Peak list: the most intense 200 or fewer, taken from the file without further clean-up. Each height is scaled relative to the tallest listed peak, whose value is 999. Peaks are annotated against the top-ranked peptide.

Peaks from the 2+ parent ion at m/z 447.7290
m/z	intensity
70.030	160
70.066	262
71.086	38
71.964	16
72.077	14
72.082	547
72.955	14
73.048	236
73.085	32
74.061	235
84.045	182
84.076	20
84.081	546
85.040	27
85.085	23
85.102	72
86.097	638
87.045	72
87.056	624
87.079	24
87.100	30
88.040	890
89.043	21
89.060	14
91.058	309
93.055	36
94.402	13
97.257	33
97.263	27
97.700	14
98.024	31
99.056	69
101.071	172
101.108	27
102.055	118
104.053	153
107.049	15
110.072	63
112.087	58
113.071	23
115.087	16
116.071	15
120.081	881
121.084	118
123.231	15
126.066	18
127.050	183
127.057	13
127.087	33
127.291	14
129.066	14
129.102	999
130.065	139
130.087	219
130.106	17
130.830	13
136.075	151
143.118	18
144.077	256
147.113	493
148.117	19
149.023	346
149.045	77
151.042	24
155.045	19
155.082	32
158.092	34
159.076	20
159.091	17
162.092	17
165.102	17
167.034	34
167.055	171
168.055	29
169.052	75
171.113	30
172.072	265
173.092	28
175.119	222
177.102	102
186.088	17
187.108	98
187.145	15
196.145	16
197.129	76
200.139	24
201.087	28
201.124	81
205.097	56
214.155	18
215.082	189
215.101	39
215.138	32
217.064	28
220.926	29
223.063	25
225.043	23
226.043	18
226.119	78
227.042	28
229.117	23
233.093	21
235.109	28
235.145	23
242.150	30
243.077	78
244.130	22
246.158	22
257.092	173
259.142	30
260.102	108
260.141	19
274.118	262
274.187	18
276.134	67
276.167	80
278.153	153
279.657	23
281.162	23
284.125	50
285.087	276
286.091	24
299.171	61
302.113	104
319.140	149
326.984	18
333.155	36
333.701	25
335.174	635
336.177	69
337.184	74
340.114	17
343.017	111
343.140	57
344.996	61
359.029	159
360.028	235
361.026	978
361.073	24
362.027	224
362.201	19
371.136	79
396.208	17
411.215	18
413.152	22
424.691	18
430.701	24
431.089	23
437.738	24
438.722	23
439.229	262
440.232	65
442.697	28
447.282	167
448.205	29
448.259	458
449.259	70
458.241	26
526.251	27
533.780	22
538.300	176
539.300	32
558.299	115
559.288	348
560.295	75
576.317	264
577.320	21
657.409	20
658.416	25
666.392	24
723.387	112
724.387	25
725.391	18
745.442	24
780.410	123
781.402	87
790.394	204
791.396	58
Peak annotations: 147.113: y1+; 278.153: y2+; 335.174: y3+; 576.317: y5+; 723.387: y6+; 362.201: y6++; 780.410: y7+; 172.072: b2+; 319.140: b3+; 129.102: y1-H2O+; 130.087: y1-NH3+; 260.141: y2-H2O+; 559.288: y5-NH3+; 155.045: b2-NH3+; 302.113: b3-NH3+; 87.056: a1+; 144.077: a2+; 438.722: parent-H2O++; 299.171: int. QIG; 333.155: int. GFQ; 84.045: immonium Q-NH3; 84.081: immonium K-NH3; 86.097: immonium L/I; 101.071: immonium Q; 101.108: immonium K; 104.053: immonium M; 120.081: immonium F; 85.085: immonium K-NH3 M+1; 121.084: immonium F M+1; 130.106: y1-H2O+ M+1; 148.117: y1+ M+1; 336.177: y3+ M+1; 560.295: y5-NH3+ M+1; 577.320: y5+ M+1; 724.387: y6+ M+1; 725.391: y6+ M+2
Suggested sequence: NGFQIGMK (confident, 99%)
Modifications: none
Molecular formula: C39H63N11O11S
Explained intensity: 40%
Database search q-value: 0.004
Observed mass: 893.443 Da
Stretches of unproven order: Q4-I5

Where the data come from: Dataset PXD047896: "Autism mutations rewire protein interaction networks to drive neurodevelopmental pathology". organism=Homo sapiens. Sample details: method: Orbitrap Fusion Lumos, label-free. The proteins underwent trypsin digestion. MS2 fragmentation method: HCD.